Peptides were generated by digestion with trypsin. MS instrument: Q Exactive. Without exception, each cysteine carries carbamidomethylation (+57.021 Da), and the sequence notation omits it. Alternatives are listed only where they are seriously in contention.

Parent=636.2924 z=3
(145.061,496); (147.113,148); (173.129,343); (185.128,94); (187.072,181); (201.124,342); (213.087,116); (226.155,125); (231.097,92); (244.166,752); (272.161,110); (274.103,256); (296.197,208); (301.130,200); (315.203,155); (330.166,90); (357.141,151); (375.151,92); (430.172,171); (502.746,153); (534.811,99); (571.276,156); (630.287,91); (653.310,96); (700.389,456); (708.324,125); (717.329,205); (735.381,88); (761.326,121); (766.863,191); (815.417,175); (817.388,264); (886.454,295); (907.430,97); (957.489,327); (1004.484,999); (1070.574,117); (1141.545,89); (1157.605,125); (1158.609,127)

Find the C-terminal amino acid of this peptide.
Lysine (K).

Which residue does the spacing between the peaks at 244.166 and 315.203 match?
Between the peaks lies a gap of 71.037, matching alanine (A), for which the residue mass is 71.037.

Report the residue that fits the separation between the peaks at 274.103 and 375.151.
Delta = 101.048; match: threonine (T) (residue mass 101.048).

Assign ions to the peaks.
{"b2": 145.06, "y1": 147.11, "GE internal": 187.07, "ET-H2O internal": 213.09, "y2-H2O": 226.16, "ET internal": 231.10, "y2": 244.17, "b3": 274.10, "YH internal": 301.13, "y3": 315.20, "ETV internal": 330.17, "b4-H2O": 357.14, "b4": 375.15, "EYH internal": 430.17, "y9 2+": 502.75, "y10 2+": 571.28, "y12-H2O 2+": 708.32, "y12 2+": 717.33, "y6": 735.38, "y13 2+": 766.86, "y14 2+": 817.39, "y8": 907.43, "y9": 1004.48, "y10": 1141.55}

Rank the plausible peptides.
- SGETVEYHPGDSWFAPK (99%)
Another precursor seems to contribute: ISLAADPVEEVK, charge 2, m/z 635.85; its peaks: b2 201.12, y6 700.39, y7 815.42, y8 886.45, y9 957.49, y10 1070.57, y11 1157.61